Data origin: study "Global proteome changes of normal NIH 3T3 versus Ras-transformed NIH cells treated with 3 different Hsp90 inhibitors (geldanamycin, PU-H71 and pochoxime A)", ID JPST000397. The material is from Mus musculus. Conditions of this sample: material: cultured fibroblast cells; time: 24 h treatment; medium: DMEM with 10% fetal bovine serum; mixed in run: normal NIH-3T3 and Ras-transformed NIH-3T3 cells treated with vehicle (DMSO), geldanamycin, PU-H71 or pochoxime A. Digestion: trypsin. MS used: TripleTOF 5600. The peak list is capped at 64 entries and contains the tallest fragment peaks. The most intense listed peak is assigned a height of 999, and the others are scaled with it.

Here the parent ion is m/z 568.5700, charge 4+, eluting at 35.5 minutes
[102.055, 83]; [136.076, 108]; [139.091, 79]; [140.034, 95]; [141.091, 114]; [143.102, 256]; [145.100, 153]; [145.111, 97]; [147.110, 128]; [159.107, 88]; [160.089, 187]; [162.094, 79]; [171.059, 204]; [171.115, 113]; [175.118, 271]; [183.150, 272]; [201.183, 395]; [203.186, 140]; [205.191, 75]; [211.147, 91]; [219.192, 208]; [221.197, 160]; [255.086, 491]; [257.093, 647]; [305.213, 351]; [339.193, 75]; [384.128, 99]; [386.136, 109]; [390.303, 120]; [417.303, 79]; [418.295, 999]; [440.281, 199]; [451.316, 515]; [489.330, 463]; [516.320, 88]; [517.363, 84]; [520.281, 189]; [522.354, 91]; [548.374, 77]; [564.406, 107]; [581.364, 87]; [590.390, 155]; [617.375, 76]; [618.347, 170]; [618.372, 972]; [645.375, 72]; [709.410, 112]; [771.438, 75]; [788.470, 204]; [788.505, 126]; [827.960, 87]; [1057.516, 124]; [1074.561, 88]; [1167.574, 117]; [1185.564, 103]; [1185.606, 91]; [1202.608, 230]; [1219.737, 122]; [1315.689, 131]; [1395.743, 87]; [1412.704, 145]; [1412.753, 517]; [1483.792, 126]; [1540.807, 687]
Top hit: (itraq8)-LAEIGAPIQGSREELVER, very strong, 99%
Mods: an iTRAQ 8-plex tag on the N-terminus; Elemental formula: C91[13C]7H167N28[15N]O32; Calculated monoisotopic mass: 2270.2537 Da; Error: -1.2 ppm; Matched intensity: 45%; Cleavages seen: 11 of 17; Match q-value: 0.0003; Source protein: Splicing factor 3B subunit 2 (Sf3b2, Q3UJB0); Residues: 36-53; Taxon: Mus musculus; Residues whose order the peaks leave open: G10-E14, L15-E17
Annotated peaks:
102.055 → immonium E
175.118 → y1
305.213 → tag ion
390.303 → a1
418.295 → b1
489.330 → b2
516.320 → y4
590.390 → a3
618.372 → b3
788.470 → b5
1057.516 → y9-NH3
1074.561 → y9
1185.606 → y10-NH3
1202.608 → y10
1315.689 → y11
1395.743 → y12-NH3
1412.753 → y12
1483.792 → y13
1540.807 → y14